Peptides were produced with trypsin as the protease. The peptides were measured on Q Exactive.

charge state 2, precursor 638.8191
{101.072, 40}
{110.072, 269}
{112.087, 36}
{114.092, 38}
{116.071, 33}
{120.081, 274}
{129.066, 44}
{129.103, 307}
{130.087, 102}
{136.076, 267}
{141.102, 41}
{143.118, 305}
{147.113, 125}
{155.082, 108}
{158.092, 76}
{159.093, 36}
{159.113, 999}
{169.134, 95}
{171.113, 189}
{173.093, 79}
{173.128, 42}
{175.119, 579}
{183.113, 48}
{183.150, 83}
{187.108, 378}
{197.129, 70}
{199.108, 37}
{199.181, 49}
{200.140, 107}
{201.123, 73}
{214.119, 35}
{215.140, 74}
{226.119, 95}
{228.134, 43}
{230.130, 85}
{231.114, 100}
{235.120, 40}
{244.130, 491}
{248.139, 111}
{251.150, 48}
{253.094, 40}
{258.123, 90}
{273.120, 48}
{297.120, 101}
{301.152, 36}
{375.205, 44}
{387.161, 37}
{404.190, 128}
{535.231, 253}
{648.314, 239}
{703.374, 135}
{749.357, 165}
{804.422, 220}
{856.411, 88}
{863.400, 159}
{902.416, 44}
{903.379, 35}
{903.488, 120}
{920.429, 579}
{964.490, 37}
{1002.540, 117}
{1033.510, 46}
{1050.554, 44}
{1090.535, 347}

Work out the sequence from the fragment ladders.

Neutral precursor mass: 1275.624 Da, from m/z 638.8191 at charge 2+.

Series: y; read from: C-terminus; start: water plus a proton (19.018):
y1 175.119: +156.101 = R
y3 404.190: +229.071 = possibly D + N
y4 535.231: +131.041 = M
y5 648.314: +113.083 = L/I
y6 749.357: +101.043 = T
y7 863.400: +114.043 = N
y8 920.429: +57.029 = G
y9 1033.510: +113.081 = L/I
y10 1090.535: +57.025 = G
What remains between the final y ion and the whole peptide (MH+)? 186.10 = possibly W, or S + V

b series (read from the N-terminus; start 1.007, a proton):
b2 187.108: +186.101 = possibly S + V
b3 244.130: +57.022 = G

What the steps support is <gap 186.101>GLGNTLM<gap 229.071>R; they leave the rest open. L is written for L/I.

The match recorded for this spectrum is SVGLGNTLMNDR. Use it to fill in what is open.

- SV: calculated 186.100, observed 186.101
- ND: calculated 229.070, observed 229.071
The peptide's calculated mass is 1275.624 Da.

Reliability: high, 99%
Peaks accounted for: y1 = 175.12, y3 = 404.19, y4 = 535.23, y5 = 648.31, y6 = 749.36, y7 = 863.40, y8 = 920.43, y9 = 1033.51, y10 = 1090.54, b2 = 187.11, b3 = 244.13, y1-NH3 = 158.09, y2-NH3 = 273.12, y3-NH3 = 387.16, y8-H2O = 902.42, b3-H2O = 226.12, a2 = 159.11, int. GL-CO = 143.12, int. GL = 171.11, int. TL-H2O = 197.13, int. TL = 215.14, int. GLG = 228.13, R-NH3 immonium = 112.09